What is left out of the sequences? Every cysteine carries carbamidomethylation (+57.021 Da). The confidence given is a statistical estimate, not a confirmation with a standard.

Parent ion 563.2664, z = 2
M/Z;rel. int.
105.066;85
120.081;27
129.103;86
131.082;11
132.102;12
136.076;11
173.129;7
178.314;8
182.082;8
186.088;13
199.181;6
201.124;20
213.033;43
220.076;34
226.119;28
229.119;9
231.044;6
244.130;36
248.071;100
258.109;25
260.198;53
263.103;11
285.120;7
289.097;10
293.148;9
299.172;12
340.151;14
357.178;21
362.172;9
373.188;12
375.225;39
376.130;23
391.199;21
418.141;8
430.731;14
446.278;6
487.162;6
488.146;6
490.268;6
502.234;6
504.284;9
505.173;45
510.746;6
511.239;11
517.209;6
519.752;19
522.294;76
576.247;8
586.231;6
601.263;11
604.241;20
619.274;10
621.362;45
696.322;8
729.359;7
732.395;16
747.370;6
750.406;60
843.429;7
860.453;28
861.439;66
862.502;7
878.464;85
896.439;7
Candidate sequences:
- SCQEVFDKL, probability 0.99
PTMs: only the fixed ones
Backbone bonds with an ion: 8 of 8
Taxon: Homo sapiens
Peptide ends: one end was not made by the enzyme
What each peak is:
  132.102 y_1
  260.198 y_2
  375.225 y_3
  522.294 y_4
  621.362 y_5
  750.406 y_6
  878.464 y_7
  519.752 y_8++
  248.071 b_2
  376.130 b_3
  505.173 b_4
  604.241 b_5
  504.284 y_4-H2O
  732.395 y_6-H2O
  860.453 y_7-H2O
  861.439 y_7-NH3
  430.731 y_7-H2O++
  510.746 y_8-H2O++
  511.239 y_8-NH3++
  487.162 b_4-H2O
  488.146 b_4-NH3
  586.231 b_5-H2O
  220.076 a_2
  576.247 a_5
  201.124 int. EV-CO
  229.119 int. EV
  244.130 int. DK
  258.109 int. QE
  263.103 int. FD
  289.097 int. CQ
  357.178 int. QEV
  362.172 int. VFD
  391.199 int. FDK
  418.141 int. CQE
  490.268 int. VFDK
  517.209 int. CQEV
  120.081 imm F

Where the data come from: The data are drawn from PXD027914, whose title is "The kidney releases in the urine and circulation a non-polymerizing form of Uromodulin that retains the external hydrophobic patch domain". Organism(s): Homo sapiens. The sample was digested using chymotrypsin. Fragmentation was done with HCD.